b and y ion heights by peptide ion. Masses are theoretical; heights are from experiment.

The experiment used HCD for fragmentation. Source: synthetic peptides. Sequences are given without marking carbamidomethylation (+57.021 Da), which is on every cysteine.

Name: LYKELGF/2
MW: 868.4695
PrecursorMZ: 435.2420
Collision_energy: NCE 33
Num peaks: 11
166.086 72 y1
223.108 55 y2
277.155 8 b2
336.192 11 y3
405.250 5 b3
465.234 9 y4
534.292 43 b4
593.329 100 y5
647.376 5 b5
704.398 6 b6
756.393 66 y6

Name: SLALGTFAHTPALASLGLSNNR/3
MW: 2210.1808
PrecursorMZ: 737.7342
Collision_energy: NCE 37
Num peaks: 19
175.119 14 y1
201.123 70 b2
272.160 51 b3
403.205 6 y3
490.237 30 y4
603.321 18 y5
660.342 100 y6
773.426 20 y7
860.458 36 y8
861.483 5 b18^2+
913.979 3 y18^2+
931.496 21 y9
962.020 3 b20^2+
999.526 13 b10
1044.580 7 y10
1167.616 15 b12
1212.670 56 y12
1313.717 14 y13
1450.776 3 y14

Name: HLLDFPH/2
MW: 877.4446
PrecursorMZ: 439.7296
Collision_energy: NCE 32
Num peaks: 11
156.077 75 y1
251.150 65 b2
253.130 100 y2
364.234 6 b3
400.198 12 y3
479.261 37 b4
515.225 8 y4
626.330 32 b5
628.309 22 y5
723.382 5 b6
741.393 12 y6

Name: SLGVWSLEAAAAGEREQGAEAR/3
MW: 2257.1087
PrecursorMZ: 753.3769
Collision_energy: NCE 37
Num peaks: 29
175.119 23 y1
201.123 62 b2
246.156 50 y2
258.145 84 b3
357.213 8 b4
375.199 2 y3
458.733 9 y8^2+
503.257 6 y5
523.255 2 y9^2+
543.293 7 b5
551.765 6 y10^2+
587.284 8 y11^2+
622.803 10 y12^2+
630.325 2 b6
631.316 9 y6
658.321 19 y13^2+
693.840 42 y14^2+
758.361 39 y15^2+
760.358 6 y7
814.903 33 y16^2+
858.419 85 y17^2+
916.460 2 y8
942.466 9 b19^2+
951.459 100 y18^2+
1000.993 6 y19^2+
1029.504 34 y20^2+
1042.506 3 b21^2+
1102.524 2 y10
1244.598 2 y12

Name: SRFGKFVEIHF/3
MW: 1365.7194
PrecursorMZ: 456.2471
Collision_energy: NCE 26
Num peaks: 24
166.086 48 y1
244.140 8 b2
288.666 14 b5^2+
303.145 41 y2
322.674 8 y5^2+
362.200 66 b6^2+
391.209 5 b3
396.208 25 y6^2+
411.735 25 b7^2+
416.229 24 y3
448.230 38 b4
460.255 3 y7^2+
476.256 20 b8^2+
532.798 37 b9^2+
545.272 72 y4
562.300 5 y9^2+
576.325 95 b5
601.327 100 b10^2+
644.340 74 y5
723.394 12 b6
791.409 24 y6
822.462 2 b7
951.505 4 b8
1064.589 4 b9

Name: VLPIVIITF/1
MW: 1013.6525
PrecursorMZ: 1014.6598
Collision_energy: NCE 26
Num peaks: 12
213.160 4 b2
267.134 3 y2
310.213 33 b3
380.218 1 y3
423.297 49 b4
493.302 2 y4
522.365 70 b5
592.370 2 y5
635.449 100 b6
748.533 32 b7
802.507 15 y7
849.581 10 b8

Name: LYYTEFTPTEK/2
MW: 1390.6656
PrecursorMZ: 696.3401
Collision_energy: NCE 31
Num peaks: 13
147.113 4 y1
276.155 4 y2
277.155 59 b2
377.203 4 y3
440.218 4 b3
474.256 100 y4
575.304 30 y5
722.372 37 y6
851.415 44 y7
952.462 73 y8
1115.526 95 y9
1116.525 36 b9
1278.589 15 y10

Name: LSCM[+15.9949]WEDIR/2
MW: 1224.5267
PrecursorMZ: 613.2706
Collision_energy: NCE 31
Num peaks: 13
175.119 26 y1
201.123 15 b2
288.203 100 y2
403.230 14 y3
433.197 5 y6^2+
508.189 6 b4
513.213 35 y7^2+
532.273 17 y4
556.729 6 y8^2+
718.352 63 y5
865.387 35 y6
1025.418 24 y7
1112.450 22 y8

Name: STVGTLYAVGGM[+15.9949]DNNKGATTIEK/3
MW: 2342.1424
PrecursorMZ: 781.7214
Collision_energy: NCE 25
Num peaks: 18
189.087 13 b2
288.155 3 b3
345.177 4 b4
446.225 4 b5
490.287 3 y4
559.309 6 b6
595.804 3 y11^2+
697.833 19 y13^2+
726.343 43 y14^2+
775.878 36 y15^2+
793.409 4 b8
811.396 56 y16^2+
892.928 100 y17^2+
949.470 43 y18^2+
999.994 32 y19^2+
1028.504 80 y20^2+
1078.039 26 y21^2+
1451.679 3 y14